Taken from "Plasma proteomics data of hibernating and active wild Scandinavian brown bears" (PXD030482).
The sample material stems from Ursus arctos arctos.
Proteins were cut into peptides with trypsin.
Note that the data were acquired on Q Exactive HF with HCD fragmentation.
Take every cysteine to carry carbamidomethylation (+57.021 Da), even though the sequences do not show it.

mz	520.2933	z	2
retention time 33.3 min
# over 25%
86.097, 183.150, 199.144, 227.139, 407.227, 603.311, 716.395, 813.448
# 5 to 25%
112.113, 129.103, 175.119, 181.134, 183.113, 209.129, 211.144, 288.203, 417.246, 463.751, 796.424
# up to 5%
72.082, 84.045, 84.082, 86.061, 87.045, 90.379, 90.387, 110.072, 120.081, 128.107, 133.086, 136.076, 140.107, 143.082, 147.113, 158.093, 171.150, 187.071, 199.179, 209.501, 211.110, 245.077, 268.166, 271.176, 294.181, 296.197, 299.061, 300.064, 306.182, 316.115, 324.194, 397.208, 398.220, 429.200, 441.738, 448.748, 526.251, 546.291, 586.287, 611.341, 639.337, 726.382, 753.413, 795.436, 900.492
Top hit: (+26)-LSPLGEELR (0.75)
Explained peaks: imm E-H2O = 84.045, imm L/I = 86.097, a1 = 112.113, b1 = 140.107, y1-NH3 = 158.093, y1 = 175.119, internal PL-CO = 183.150, internal GE = 187.071, a2 = 199.144, b2-H2O = 209.129, internal PL = 211.144, b2 = 227.139, internal PLG = 268.166, y2-NH3 = 271.176, y2 = 288.203, a3 = 296.197, b3-H2O = 306.182, internal GEE = 316.115, b3 = 324.194, internal PLGE = 397.208, y7-H2O(2+) = 398.220, y7(2+) = 407.227, y3 = 417.246, internal LGEE = 429.200, y8-H2O(2+) = 441.738, internal PLGEE = 526.251, y4 = 546.291, y5-NH3 = 586.287, y5 = 603.311, internal PLGEEL = 639.337, y6 = 716.395, y7-H2O = 795.436, y7-NH3 = 796.424, y7 = 813.448